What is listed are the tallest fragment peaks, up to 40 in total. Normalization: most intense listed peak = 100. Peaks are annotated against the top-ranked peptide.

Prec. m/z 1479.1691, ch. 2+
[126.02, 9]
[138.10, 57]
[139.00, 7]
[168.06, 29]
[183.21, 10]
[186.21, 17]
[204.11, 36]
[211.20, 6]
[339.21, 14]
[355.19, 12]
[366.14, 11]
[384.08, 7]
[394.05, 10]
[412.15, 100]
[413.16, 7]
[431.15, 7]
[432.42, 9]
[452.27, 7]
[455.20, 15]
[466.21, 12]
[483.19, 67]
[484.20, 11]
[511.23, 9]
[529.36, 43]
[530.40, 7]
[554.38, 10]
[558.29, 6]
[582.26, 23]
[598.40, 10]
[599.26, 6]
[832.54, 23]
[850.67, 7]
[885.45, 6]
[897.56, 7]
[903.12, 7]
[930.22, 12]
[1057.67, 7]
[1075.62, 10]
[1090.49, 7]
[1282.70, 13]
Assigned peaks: no ion series assigned
Match: not identified
Neutral mass: 2956.324 Da

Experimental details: Taxonomy: Mus musculus. Instrument = Orbitrap Fusion Lumos. Fragments were measured at unit resolution, so match them within 0.5 m/z.